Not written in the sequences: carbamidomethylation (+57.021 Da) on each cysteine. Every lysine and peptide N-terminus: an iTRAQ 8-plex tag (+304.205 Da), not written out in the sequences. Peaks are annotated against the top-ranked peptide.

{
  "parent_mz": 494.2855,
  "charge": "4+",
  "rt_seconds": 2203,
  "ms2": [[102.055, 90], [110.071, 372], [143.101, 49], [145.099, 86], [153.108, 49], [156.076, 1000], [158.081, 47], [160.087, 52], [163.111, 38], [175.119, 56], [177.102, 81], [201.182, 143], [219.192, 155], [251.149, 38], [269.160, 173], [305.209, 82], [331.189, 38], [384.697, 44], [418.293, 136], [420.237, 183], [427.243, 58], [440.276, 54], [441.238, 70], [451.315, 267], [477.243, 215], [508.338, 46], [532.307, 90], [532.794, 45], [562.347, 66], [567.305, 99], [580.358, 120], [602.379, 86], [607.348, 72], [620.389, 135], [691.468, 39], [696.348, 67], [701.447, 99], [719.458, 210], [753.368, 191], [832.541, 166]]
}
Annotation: 110.071 -> imm. H | 384.697 -> b5²⁺ | 441.238 -> b6²⁺ | 451.315 -> y1 | 508.338 -> y2
Likeliest peptide: HDGPGLLSLANSGK
Conf.: very likely
Mods: only the fixed ones; Elemental formula: C72[13C]14H144N24[15N]2O26; Calculated monoisotopic mass: 1973.1155 Da; Matched intensity: 16%; Cleavages seen: 4 of 13; Protein: Peptidyl-prolyl cis-trans isomerase (C7M84_022238, A0A3R7ML64); Location: 110-123; Protein's organism: Penaeus vannamei; Stretches of unproven order: H1-G5, L7-S12

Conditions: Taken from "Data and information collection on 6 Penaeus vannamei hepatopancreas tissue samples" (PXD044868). Material from Penaeus vannamei was analysed. Experimental condition: material: hepatopancreas; treatment: white spot syndrome virus infection; time: 12 h post infection. The protein sample was treated with trypsin for digestion. Instrument used: Q Exactive HF.